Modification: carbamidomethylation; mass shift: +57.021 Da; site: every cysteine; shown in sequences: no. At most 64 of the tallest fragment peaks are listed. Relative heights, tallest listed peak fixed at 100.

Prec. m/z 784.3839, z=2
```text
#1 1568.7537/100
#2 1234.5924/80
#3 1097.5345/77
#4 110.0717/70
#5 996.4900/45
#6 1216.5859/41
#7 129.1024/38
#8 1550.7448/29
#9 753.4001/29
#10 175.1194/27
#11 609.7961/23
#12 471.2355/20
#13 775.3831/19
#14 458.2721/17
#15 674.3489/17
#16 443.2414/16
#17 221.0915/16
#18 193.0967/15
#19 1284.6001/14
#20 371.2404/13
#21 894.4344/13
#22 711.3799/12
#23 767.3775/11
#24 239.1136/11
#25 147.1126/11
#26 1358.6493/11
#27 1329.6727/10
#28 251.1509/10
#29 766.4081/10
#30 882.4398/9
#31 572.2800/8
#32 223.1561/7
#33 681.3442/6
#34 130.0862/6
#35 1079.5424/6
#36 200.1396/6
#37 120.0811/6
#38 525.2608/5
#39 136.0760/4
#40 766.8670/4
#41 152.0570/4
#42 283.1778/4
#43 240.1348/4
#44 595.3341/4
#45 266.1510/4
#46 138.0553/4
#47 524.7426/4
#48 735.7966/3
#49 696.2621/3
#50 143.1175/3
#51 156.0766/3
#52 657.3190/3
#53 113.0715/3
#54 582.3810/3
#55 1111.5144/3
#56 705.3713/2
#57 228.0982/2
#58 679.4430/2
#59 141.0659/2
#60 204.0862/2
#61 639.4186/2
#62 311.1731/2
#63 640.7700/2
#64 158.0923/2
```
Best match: GYLHTNEGTHSPVR 99%
Calculated mass: 1566.7539 Da | Precursor error: -0.4 ppm | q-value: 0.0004 | Protein match: Solute carrier family 25 member 35 (Slc25a35, Q5SWT3) | Organism: Mus musculus
Assignments: 110.0717 H immonium; 136.0760 Y immonium; 158.0923 y1-NH3; 175.1194 y1; 193.0967 a2; 221.0915 b2; 223.1561 int LH-CO; 239.1136 int HT; 251.1509 int LH; 371.2404 y3; 443.2414 a4; 458.2721 y4; 471.2355 b4; 572.2800 b5; 595.3341 y5; 674.3489 y12++; 753.4001 y7; 775.3831 precursor-H2O++; 882.4398 y8; 996.4900 y9; 1097.5345 y10; 1216.5859 y11-H2O; 1234.5924 y11; 1329.6727 y12-H2O

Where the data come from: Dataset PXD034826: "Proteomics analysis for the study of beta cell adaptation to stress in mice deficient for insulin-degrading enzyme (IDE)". Sample organism: Mus musculus. Proteins were subjected to digestion with trypsin. Acquisition was done on timsTOF. Fragment peaks have been charge-reduced to 1+ wherever their charge could be determined.